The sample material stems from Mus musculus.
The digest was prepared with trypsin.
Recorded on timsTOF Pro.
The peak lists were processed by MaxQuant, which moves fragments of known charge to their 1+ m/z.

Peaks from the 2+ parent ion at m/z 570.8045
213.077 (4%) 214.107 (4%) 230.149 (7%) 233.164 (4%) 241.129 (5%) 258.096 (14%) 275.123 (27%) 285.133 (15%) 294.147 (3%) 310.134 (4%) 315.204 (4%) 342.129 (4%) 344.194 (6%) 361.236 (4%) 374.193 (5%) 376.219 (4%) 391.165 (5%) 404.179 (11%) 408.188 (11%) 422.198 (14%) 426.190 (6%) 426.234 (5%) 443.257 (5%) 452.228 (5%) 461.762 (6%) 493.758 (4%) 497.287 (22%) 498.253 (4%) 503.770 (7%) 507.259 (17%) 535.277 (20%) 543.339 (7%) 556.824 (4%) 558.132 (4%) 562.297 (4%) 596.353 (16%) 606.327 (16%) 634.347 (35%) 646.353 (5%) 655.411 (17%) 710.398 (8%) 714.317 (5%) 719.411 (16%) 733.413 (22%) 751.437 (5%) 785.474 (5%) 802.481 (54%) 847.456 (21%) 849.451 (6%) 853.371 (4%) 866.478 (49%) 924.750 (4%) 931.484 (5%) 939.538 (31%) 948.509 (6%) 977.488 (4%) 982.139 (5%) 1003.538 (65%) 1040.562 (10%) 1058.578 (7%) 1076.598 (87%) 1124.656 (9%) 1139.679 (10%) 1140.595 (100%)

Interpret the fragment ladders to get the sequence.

Neutral precursor mass: 1139.594 Da, from m/z 570.8045 at charge 2+.

Reading the y ions from the C-terminus, with water plus a proton (19.018) as the start:
y2 294.147: +275.129 = a gap (could be F + Q, or K + M(+15.99), in either order)
y3 408.188: +114.041 = N
y4 507.259: +99.071 = V
y5 606.327: +99.068 = V
y6 719.411: +113.084 = L/I
y7 866.478: +147.067 = F
y8 1003.538: +137.060 = H
From the last y ion to the intact peptide (MH+): 137.06 = H

Take a proton (1.007) as the start and read the b series from the N-terminus:
b2 275.123: +274.116 = a mass that would fit H + H
b4 535.277: +260.154 = a gap (could be F + L/I, in either order)
b5 634.347: +99.070 = V
b6 733.413: +99.066 = V
b7 847.456: +114.043 = N
MH+ less water exceeds the last b ion by 275.14, corresponding to a gap (could be F + Q, or K + M(+15.99), in either order)

The steps fix HHFLVVN[275.129 Da], where a mass stands for residues that they leave open. L stands for leucine or isoleucine, which have the same mass.

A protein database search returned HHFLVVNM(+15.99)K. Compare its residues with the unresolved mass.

275.129 Da is M(+15.99)K, whose residues add up to 275.130.
The whole peptide comes to 1139.591 Da, against 1139.594 measured.

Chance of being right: 0.99
Ion assignments:
| m/z | ion |
|---|---|
| 1140.595 | prec |
| 1003.538 | y8 |
| 802.481 | y7-64 |
| 866.478 | y7 |
| 634.347 | b5 |
| 939.538 | y8-64 |
| 275.123 | b2 |
| 733.413 | b6 |
| 497.287 | HFLV internal |
| 847.456 | b7 |
| 535.277 | b4 |
| 507.259 | y4 |
| 655.411 | y6-64 |
| 719.411 | y6 |
| 606.327 | y5 |
| 408.188 | y3 |
| 404.179 | b3-18 |
| 230.149 | y2-64 |
| 344.194 | y3-64 |
| 849.451 | y7-17 |
| 391.165 | y3-17 |
| 443.257 | y4-64 |
| 493.758 | y8-17(2+) |
| 294.147 | y2 |